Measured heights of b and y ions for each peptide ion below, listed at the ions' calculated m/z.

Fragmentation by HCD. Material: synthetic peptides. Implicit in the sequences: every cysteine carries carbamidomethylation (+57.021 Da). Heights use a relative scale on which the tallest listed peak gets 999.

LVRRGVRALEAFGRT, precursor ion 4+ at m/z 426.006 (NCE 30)
<pre>
120.066:447 (y1)
213.160:26 (b2)
240.632:237 (y4 2+)
263.185:197 (b4 2+)
276.150:26 (y5 2+)
279.856:171 (b7 3+)
303.535:79 (b8 3+)
333.188:959 (y3)
341.230:79 (b6 2+)
384.244:710 (b10 3+)
407.923:210 (b11 3+)
419.280:26 (b7 2+)
444.921:131 (y12 3+)
454.799:26 (b8 2+)
456.946:118 (b12 3+)
475.953:237 (b13 3+)
480.257:999 (y4)
529.978:53 (y14 3+)
551.294:683 (y5)
560.317:53 (y10 2+)
575.862:79 (b10 2+)
611.381:66 (b11 2+)
680.336:118 (y6)
713.425:39 (b13 2+)
793.420:53 (y7)
</pre>

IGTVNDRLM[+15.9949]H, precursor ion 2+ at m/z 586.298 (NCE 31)
<pre>
156.077:999 (y1)
171.113:160 (b2)
272.160:160 (b3)
303.112:70 (y2)
416.196:50 (y3)
450.721:130 (y7 2+)
501.245:260 (y8 2+)
529.756:480 (y9 2+)
572.297:90 (y4)
687.324:70 (y5)
801.367:350 (y6)
869.484:70 (b8)
900.436:140 (y7)
1001.483:70 (y8)
1016.519:250 (b9)
1058.505:180 (y9)
</pre>

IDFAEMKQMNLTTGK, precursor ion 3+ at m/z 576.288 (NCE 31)
<pre>
147.113:97 (y1)
204.134:171 (y2)
229.118:512 (b2)
305.182:292 (y3)
376.187:171 (b3)
406.230:244 (y4)
510.779:171 (y9 2+)
519.314:97 (y5)
576.299:731 (y10 2+)
633.357:122 (y6)
640.820:244 (y11 2+)
676.339:585 (y12 2+)
749.873:999 (y13 2+)
807.387:901 (y14 2+)
892.456:292 (y8)
1020.551:219 (y9)
1151.591:97 (y10)
1280.634:73 (y11)
</pre>

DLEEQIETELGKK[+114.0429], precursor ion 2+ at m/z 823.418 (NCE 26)
<pre>
229.118:250 (b2)
261.156:330 (y1)
358.161:290 (b3)
389.251:150 (y2)
446.272:589 (y3)
487.203:240 (b4)
559.356:320 (y4)
580.320:40 (y9 2+)
615.262:420 (b5)
644.841:120 (y10 2+)
688.399:250 (y5)
709.362:280 (y11 2+)
728.346:350 (b6)
765.904:70 (y12 2+)
789.446:500 (y6)
857.389:170 (b7)
918.489:999 (y7)
958.436:90 (b8)
1031.573:679 (y8)
1087.479:140 (b9)
1159.632:330 (y9)
1200.563:140 (b10)
1257.584:70 (b11)
1288.674:280 (y10)
1417.717:70 (y11)
</pre>

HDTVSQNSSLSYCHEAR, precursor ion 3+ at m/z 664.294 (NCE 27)
<pre>
175.119:90 (y1)
246.156:250 (y2)
253.093:759 (b2)
256.632:130 (y4 2+)
336.648:100 (y5 2+)
354.141:150 (b3)
375.199:170 (y3)
391.675:220 (b7 2+)
418.179:230 (y6 2+)
435.191:360 (b8 2+)
453.209:240 (b4)
461.695:430 (y7 2+)
512.258:310 (y4)
518.237:230 (y8 2+)
540.241:180 (b5)
561.753:160 (y9 2+)
578.765:80 (b11 2+)
605.269:110 (y10 2+)
662.291:90 (y11 2+)
668.300:280 (b6)
672.288:500 (y5)
726.320:90 (y12 2+)
769.836:340 (y13 2+)
782.343:180 (b7)
808.842:50 (b14 2+)
819.370:180 (y14 2+)
835.352:500 (y6)
869.375:130 (b8)
869.894:440 (y15 2+)
873.363:110 (b15 2+)
922.384:999 (y7)
927.408:390 (y16 2+)
956.407:220 (b9)
1035.468:330 (y8)
1069.491:80 (b10)
1122.500:250 (y9)
1209.532:130 (y10)
1323.575:100 (y11)
</pre>

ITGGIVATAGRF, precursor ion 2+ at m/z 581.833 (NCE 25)
<pre>
215.139:300 (b2)
329.182:360 (b4)
379.209:80 (y3)
442.266:200 (b5)
450.246:120 (y4)
499.293:100 (b11 2+)
525.291:60 (y11 2+)
541.334:90 (b6)
551.294:300 (y5)
612.372:50 (b7)
622.331:659 (y6)
721.399:999 (y7)
784.456:10 (b9)
834.483:100 (y8)
891.505:100 (y9)
948.526:779 (y10)
1049.574:240 (y11)
</pre>

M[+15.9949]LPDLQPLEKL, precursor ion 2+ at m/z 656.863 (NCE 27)
<pre>
132.102:50 (y1)
260.197:60 (y2)
261.127:310 (b2)
389.239:20 (y3)
473.206:20 (b4)
526.803:310 (y9 2+)
583.345:10 (y10 2+)
586.291:30 (b5)
591.315:30 (b10 2+)
599.376:210 (y5)
714.349:60 (b6)
727.435:30 (y6)
840.519:50 (y7)
924.486:20 (b8)
955.546:40 (y8)
1052.599:999 (y9)
1165.683:20 (y10)
</pre>

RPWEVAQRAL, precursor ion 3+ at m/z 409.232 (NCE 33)
<pre>
132.102:100 (y1)
203.139:30 (y2)
244.153:20 (y4 2+)
254.161:360 (b2)
359.240:120 (y3)
440.240:240 (b3)
487.299:509 (y4)
558.336:999 (y5)
569.283:869 (b4)
657.404:250 (y6)
668.352:130 (b5)
739.389:20 (b6)
786.447:50 (y7)
</pre>

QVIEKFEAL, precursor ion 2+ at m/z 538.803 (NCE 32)
<pre>
132.102:999 (y1)
203.139:549 (y2)
228.134:380 (b2)
332.182:30 (y3)
341.218:40 (b3)
425.239:80 (y7 2+)
470.261:30 (b4)
473.256:160 (b8 2+)
479.250:80 (y4)
607.345:519 (y5)
736.388:639 (y6)
849.472:689 (y7)
948.540:60 (y8)
</pre>

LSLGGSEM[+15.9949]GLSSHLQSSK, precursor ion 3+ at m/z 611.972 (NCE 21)
<pre>
201.123:317 (b2)
314.207:24 (b3)
371.229:49 (b4)
595.795:24 (y11 2+)
660.317:49 (y12 2+)
703.833:73 (y13 2+)
732.343:292 (y14 2+)
760.854:999 (y15 2+)
817.396:707 (y16 2+)
860.912:366 (y17 2+)
</pre>

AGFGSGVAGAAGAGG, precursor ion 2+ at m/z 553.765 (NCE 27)
<pre>
129.066:200 (b2)
133.061:999 (y2)
204.098:220 (y3)
261.119:220 (y4)
276.134:60 (b3)
332.156:240 (y5)
333.156:80 (b4)
403.194:130 (y6)
420.188:30 (b5)
460.215:230 (y7)
477.209:40 (b6)
531.252:400 (y8)
576.278:150 (b7)
630.321:40 (y9)
647.315:120 (b8)
687.342:50 (y10)
775.373:310 (b10)
831.396:30 (y12)
846.410:150 (b11)
903.432:659 (b12)
974.469:230 (b13)
</pre>

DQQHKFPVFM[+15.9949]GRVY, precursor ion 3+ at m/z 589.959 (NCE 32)
<pre>
182.081:150 (y1)
244.093:519 (b2)
281.150:20 (y2)
319.156:30 (b5 2+)
321.157:30 (y5 2+)
372.151:130 (b3)
392.690:250 (b6 2+)
394.692:250 (y6 2+)
437.251:40 (y3)
441.217:460 (b7 2+)
490.751:320 (b8 2+)
492.752:480 (y8 2+)
494.272:549 (y4)
509.210:190 (b4)
564.285:70 (b9 2+)
566.286:80 (y9 2+)
630.334:110 (y10 2+)
637.305:250 (b5)
637.803:10 (b10 2+)
641.308:509 (y5)
698.863:170 (y11 2+)
744.364:20 (b12 2+)
762.893:40 (y12 2+)
784.374:400 (b6)
788.376:999 (y6)
881.426:10 (b7)
887.444:170 (y7)
980.495:50 (b8)
984.497:270 (y8)
1131.566:70 (y9)
</pre>

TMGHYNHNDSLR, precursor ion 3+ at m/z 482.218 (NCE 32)
<pre>
175.119:160 (y1)
233.095:120 (b2)
288.203:30 (y2)
290.117:30 (b3)
371.186:180 (y6 2+)
375.235:360 (y3)
421.174:40 (b7 2+)
427.176:50 (b4)
428.207:80 (y7 2+)
478.196:20 (b8 2+)
490.262:260 (y4)
509.739:240 (y8 2+)
535.709:20 (b9 2+)
578.268:290 (y9 2+)
579.225:10 (b10 2+)
590.239:50 (b5)
604.305:470 (y5)
606.779:999 (y10 2+)
672.299:200 (y11 2+)
704.282:40 (b6)
741.364:190 (y6)
855.407:300 (y7)
1018.470:360 (y8)
</pre>

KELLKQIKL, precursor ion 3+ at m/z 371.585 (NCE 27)
<pre>
132.102:488 (y1)
242.660:70 (b4 2+)
251.173:70 (y4 2+)
258.145:93 (b2)
260.197:441 (y2)
306.708:93 (b5 2+)
315.221:116 (y5 2+)
370.737:46 (b6 2+)
371.229:418 (b3)
371.763:139 (y6 2+)
373.281:256 (y3)
427.279:139 (b7 2+)
428.305:209 (y7 2+)
484.313:999 (b4)
491.326:139 (b8 2+)
492.826:465 (y8 2+)
501.340:418 (y4)
612.408:186 (b5)
629.434:232 (y5)
740.466:46 (b6)
742.519:186 (y6)
853.551:116 (b7)
</pre>